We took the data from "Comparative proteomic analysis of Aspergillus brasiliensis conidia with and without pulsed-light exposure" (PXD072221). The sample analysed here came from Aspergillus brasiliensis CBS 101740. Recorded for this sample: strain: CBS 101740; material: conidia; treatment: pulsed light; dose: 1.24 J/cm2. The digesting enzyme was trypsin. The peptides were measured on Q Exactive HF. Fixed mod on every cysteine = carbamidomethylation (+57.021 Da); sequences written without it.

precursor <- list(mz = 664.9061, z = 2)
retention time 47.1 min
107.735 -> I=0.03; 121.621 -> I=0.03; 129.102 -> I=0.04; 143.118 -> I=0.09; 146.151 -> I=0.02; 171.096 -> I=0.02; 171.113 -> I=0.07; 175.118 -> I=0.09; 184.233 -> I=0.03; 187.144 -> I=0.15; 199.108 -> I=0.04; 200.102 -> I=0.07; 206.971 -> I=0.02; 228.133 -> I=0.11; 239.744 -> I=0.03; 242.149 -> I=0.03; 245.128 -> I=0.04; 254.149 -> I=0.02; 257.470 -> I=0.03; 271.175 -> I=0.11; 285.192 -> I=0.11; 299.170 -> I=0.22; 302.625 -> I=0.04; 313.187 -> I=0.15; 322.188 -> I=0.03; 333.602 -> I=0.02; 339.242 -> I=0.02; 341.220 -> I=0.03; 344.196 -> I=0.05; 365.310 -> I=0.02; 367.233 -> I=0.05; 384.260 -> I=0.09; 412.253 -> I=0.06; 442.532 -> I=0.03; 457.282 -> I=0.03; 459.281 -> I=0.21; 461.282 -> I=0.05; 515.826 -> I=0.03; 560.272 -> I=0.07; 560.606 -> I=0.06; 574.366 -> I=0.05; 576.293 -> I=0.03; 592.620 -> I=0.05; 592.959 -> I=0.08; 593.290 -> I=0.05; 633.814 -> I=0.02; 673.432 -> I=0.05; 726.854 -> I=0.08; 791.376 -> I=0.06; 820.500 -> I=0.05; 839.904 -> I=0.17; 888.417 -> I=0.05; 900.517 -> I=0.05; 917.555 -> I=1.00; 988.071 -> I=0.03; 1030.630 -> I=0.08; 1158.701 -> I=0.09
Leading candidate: VAGALPFVIGTKR
Estimated confidence: almost certain, 99%
PTMs: none
Chemical formula: C62H105N17O15
Calculated mass: 1327.7976 Da
Backbone bonds with an ion: 9 of 12
Taxon: Aspergillus brasiliensis
Observed mass: 1327.798 Da
Fragment assignments: 143.118 = a2+ | 171.113 = b2+ | 175.118 = y1+ | 200.102 = int AGA | 228.133 = b3+ | 242.149 = int GAL | 245.128 = int PF | 271.175 = a4+ | 299.170 = b4+ | 313.187 = int AGAL | 344.196 = int PFV | 384.260 = a5+ | 412.253 = b5+ | 457.282 = int LPFV | 459.281 = y8++ | 461.282 = y4+ | 515.826 = y9++ | 574.366 = y5+ | 673.432 = y6+ | 820.500 = y7+ | 900.517 = y8-NH3+ | 917.555 = y8+ | 1030.630 = y9+ | 1158.701 = y11+